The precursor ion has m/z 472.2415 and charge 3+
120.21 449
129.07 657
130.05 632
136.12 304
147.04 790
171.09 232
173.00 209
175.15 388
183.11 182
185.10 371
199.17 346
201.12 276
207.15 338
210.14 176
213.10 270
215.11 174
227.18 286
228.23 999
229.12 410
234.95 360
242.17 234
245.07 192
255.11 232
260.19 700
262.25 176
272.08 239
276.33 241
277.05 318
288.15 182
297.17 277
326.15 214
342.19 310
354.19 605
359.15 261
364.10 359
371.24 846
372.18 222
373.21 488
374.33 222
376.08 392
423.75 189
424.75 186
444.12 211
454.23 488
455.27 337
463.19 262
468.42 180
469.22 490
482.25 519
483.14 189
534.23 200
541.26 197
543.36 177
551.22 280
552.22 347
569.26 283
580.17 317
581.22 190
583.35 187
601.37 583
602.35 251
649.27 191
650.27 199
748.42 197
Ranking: {"RAS(ph)GQSFEVILK": 0.80, "RASGQS(ph)FEVILK": 0.15}
The fragments leave the site open.
Source protein: Stathmin-3 (Stmn3, O70166)
Protein's organism: Mus musculus
Precursor neutral mass: 1413.703 Da
What each peak is for the first candidate:
147.04: y1
260.19: y2
373.21: y3
601.37: y5
748.42: y6
228.23: b2
580.17: b5
583.35: y5-H2O
210.14: b2-H2O
297.17: b3-H3PO4
354.19: b4-H3PO4
463.19: b8-H2O++
129.07: a1 or y1-H2O
482.25: y8++ or b5-H3PO4
569.26: b6-H3PO4 or b10-H2O++
120.21: immonium F
602.35: y5 M+1

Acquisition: organism=Mus musculus. Recorded on Orbitrap Fusion Lumos. Low-resolution MS/MS; allow 0.5 m/z on fragment masses.